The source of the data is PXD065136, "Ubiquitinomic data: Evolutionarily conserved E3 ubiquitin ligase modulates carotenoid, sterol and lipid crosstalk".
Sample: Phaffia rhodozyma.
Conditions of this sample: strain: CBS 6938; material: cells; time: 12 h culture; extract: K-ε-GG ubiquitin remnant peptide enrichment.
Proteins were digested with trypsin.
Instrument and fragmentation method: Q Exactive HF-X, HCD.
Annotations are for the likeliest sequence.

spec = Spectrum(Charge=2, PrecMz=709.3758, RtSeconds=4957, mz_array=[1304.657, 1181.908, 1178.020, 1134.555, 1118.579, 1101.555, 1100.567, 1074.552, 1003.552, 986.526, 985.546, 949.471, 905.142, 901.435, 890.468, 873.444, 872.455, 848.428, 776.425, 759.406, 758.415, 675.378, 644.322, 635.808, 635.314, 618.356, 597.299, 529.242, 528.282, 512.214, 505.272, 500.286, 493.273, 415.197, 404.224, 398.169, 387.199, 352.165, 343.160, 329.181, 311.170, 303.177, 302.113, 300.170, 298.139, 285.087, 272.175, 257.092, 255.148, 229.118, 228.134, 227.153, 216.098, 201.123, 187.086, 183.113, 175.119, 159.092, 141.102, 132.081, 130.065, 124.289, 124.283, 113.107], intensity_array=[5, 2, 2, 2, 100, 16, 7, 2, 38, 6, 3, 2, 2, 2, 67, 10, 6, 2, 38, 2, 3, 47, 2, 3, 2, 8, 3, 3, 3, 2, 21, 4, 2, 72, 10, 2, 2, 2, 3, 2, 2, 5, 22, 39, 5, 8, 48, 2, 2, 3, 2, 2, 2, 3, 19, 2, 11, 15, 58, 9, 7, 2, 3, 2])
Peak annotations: 175.12 = y1 +R | 303.18 = y2 +Q | 404.22 = y3 +T | 505.27 = y4 +T | 618.36 = y5 +L | 675.38 = y6 +G | 776.43 = y7 +T | 890.47 = y8 +N | 1003.55 = y9 +L | 1118.58 = y10 +D | 1304.66 = y11 +W | 300.17 = b2 +LW | 415.20 = b3 +D | 528.28 = b4 +L | 758.42 = y7-H2O | 759.41 = y7-NH3 | 872.46 = y8-H2O | 873.44 = y8-NH3 | 985.55 = y9-H2O | 986.53 = y9-NH3 | 493.27 = y9-H2O++ | 1100.57 = y10-H2O | 1101.56 = y10-NH3 | 644.32 = y11-NH3++ | 272.18 = a2 | 387.20 = a3 | 500.29 = a4 | 201.12 = DL-CO internal | 216.10 = NT internal | 228.13 = LN internal | 229.12 = DL internal | 302.11 = WD internal | 311.17 = LNT-H2O internal | 329.18 = LNT internal | 343.16 = DLN internal | 529.24 = WDLN internal | 159.09 = imm. W
ID: LWDLNTGLTTQR (almost certain)
Mods: none
Calculated monoisotopic mass: 1416.7361 Da
Error: +0.6 ppm
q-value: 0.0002
From protein: G protein beta subunit-like protein (A0A0F7SLI5)
Position in protein: 118-129
Organism: Phaffia rhodozyma
Observed mass: 1416.737 Da
Residues the ladder does not order: none